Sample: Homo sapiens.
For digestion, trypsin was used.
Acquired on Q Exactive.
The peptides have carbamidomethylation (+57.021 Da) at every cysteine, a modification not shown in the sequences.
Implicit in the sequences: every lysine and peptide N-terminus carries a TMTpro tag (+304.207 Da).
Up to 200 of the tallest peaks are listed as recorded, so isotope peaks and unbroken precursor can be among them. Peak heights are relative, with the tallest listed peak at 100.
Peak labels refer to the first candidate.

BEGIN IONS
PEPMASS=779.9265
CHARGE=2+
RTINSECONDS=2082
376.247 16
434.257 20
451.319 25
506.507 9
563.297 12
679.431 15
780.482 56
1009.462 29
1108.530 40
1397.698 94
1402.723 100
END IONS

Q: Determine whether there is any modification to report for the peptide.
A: None.

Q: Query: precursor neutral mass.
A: Computed: 1557.838 Da. Method: (m/z − 1.00728) × 2.

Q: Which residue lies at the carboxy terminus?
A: It is lysine (K).

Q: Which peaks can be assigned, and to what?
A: y1 451.319; y3 679.431; b1 434.257; b2 563.297; b6 1009.462; b7 1108.530

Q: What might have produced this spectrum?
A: EESTEEVK, probability 99%

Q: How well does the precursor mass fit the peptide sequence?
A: m/z calculated: 779.9264. Resulting error: +0.1 ppm.

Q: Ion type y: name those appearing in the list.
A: y1 and y3.